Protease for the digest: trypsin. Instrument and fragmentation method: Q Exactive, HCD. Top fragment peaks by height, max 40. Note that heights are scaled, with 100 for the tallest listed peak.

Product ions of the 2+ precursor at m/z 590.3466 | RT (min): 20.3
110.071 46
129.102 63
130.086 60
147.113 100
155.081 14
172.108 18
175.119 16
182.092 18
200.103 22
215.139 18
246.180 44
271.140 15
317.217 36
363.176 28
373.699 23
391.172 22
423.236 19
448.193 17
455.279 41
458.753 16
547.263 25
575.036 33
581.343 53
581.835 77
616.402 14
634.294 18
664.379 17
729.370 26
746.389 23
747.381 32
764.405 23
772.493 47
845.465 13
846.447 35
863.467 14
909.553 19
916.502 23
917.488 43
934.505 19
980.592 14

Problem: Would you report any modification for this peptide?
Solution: No, none.

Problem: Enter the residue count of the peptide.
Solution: The peptide is 12 residues long.

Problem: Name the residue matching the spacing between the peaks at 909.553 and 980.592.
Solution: Spacing 71.039 -> alanine (A), residue mass 71.037.

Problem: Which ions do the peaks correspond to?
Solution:
| m/z | ion |
|---|---|
| 147.113 | y1 +K |
| 246.180 | y2 +V |
| 317.217 | y3 +A |
| 616.402 | y6 +SIV |
| 772.493 | y8 +GV |
| 909.553 | y9 +H |
| 455.279 | y9++ |
| 980.592 | y10 +A |
| 200.103 | b2 +QA |
| 271.140 | b3 +A |
| 764.405 | b8 |
| 863.467 | b9 +V |
| 934.505 | b10 +A |
| 129.102 | y1-H2O |
| 130.086 | y1-NH3 |
| 182.092 | b2-H2O |
| 391.172 | b4-NH3 |
| 448.193 | b5-NH3 |
| 547.263 | b6-NH3 |
| 634.294 | b7-NH3 |
| 746.389 | b8-H2O |
| 747.381 | b8-NH3 |
| 373.699 | b8-H2O++ |
| 845.465 | b9-H2O |
| 846.447 | b9-NH3 |
| 423.236 | b9-H2O++ |
| 916.502 | b10-H2O |
| 917.488 | b10-NH3 |
| 458.753 | b10-H2O++ |
| 172.108 | a2 |
| 581.343 | precursor-H2O++ |
| 581.835 | precursor-NH3++ |
| 110.071 | imm H |

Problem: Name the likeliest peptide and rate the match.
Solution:
- QAAHGVSIVAVK [0.99]